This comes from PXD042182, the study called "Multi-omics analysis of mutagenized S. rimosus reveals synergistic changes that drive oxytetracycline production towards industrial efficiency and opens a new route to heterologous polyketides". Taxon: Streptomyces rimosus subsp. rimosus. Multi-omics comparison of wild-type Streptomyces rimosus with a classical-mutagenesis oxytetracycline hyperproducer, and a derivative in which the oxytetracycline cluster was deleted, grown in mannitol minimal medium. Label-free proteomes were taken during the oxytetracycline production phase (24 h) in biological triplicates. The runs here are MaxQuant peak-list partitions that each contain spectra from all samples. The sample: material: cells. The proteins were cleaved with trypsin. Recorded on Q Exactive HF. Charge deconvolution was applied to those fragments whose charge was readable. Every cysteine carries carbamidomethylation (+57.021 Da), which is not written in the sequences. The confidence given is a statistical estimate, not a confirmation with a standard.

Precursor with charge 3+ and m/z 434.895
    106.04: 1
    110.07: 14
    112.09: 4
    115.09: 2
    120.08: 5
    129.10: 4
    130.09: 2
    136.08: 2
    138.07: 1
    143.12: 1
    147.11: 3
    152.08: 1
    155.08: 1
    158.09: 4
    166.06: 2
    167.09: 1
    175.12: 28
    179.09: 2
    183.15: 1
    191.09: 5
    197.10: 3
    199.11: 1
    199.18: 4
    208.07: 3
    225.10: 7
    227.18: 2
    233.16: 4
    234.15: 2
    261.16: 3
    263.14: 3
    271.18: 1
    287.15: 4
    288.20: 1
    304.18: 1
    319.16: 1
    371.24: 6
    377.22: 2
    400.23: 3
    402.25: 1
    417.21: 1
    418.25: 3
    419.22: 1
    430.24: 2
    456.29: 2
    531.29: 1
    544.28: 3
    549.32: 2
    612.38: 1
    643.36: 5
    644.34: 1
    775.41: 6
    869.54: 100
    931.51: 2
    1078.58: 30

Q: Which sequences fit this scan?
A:
1) SHFRPEFLNR	good, 95%
2) SHFRPEFNLR	speculative, 5%

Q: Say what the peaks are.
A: y1 (175.12), y3 (402.25), y4 (549.32), y6 (775.41), y7 (931.51), y8 (1078.58), b2 (225.10), y1-NH3 (158.09), y8-NH3^2+ (531.29), a2 (197.10), imm H (110.07), imm R-NH3 (112.09), imm F (120.08)